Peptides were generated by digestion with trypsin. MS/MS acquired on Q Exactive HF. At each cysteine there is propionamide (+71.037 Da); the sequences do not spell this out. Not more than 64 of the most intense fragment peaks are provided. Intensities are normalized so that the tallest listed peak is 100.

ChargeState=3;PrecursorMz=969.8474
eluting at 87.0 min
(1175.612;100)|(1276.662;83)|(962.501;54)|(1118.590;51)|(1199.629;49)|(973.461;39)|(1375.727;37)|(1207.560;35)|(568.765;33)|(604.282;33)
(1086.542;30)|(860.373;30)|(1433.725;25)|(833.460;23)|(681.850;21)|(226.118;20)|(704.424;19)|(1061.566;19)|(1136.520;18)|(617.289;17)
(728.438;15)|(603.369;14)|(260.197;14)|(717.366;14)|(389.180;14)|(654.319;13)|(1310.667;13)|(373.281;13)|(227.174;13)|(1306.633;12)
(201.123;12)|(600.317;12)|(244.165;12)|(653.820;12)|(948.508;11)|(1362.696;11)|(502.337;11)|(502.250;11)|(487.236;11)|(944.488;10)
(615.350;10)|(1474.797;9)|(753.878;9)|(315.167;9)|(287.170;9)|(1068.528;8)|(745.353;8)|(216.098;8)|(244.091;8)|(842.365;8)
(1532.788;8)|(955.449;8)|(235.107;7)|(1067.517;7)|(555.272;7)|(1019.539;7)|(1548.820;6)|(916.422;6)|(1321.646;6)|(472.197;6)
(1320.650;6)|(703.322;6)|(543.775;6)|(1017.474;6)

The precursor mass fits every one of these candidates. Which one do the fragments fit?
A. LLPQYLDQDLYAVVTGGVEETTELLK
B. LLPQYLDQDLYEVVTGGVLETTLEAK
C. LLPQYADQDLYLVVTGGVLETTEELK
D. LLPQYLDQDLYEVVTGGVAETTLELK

A; LLPQYLDQDLYAVVTGGVEETTELLK.

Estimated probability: 99%
Labelled peaks:
260.197,y2 +LK
373.281,y3 +L
603.369,y5 +TE
704.424,y6 +T
833.460,y7 +E
962.501,y8 +E
1061.566,y9 +V
1118.590,y10 +G
1175.612,y11 +G
1276.662,y12 +T
1375.727,y13 +V
1474.797,y14 +V
227.174,b2 +LL
615.350,b5 +PQY
728.438,b6 +L
1086.542,b9 +DQD
1199.629,b10 +L
1362.696,b11 +Y
1433.725,b12 +A
1532.788,b13 +V
944.488,y8-H2O
1068.528,b9-H2O
201.123,internal-VT
216.098,internal-TGG
226.118,internal-PQ
235.107,internal-YA
244.091,internal-DQ
315.167,internal-VTGG
389.180,internal-PQY
617.289,internal-PQYLD
745.353,internal-PQYLDQ